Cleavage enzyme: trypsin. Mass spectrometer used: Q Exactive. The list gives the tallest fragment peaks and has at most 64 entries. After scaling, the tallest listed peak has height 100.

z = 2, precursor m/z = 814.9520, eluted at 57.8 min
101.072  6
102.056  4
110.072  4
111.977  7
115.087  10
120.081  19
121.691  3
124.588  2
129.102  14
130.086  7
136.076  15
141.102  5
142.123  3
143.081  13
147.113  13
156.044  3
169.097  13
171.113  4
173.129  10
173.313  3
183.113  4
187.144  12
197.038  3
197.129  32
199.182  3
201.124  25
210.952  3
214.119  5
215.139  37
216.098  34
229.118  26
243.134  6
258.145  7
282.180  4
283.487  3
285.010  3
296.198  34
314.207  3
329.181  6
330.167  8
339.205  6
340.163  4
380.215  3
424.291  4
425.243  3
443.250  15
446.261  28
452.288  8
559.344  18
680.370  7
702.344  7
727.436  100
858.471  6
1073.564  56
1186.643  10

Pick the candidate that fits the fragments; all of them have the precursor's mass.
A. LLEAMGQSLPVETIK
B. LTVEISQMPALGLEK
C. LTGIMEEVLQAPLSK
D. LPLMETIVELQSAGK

Option B.

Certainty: very strong
Assigned peaks:
- 147.11: y1+
- 446.26: y4+
- 559.34: y5+
- 727.44: y7+
- 858.47: y8+
- 1073.56: y10+
- 1186.64: y11+
- 215.14: b2+
- 314.21: b3+
- 443.25: b4+
- 129.10: y1-H2O+
- 130.09: y1-NH3+
- 258.15: y2-H2O+
- 197.13: b2-H2O+
- 296.20: b3-H2O+
- 425.24: b4-H2O+
- 187.14: a2+
- 141.10: int. PA-CO
- 169.10: int. PA
- 171.11: int. LG
- 173.13: int. TV-CO
- 183.11: int. TV-H2O
- 201.12: int. TV
- 216.10: int. SQ
- 229.12: int. VE
- 243.13: int. EI
- 282.18: int. PAL
- 329.18: int. ISQ
- 330.17: int. TVE
- 339.21: int. PALG
- 452.29: int. PALGL
- 101.07: immonium Q
- 102.06: immonium E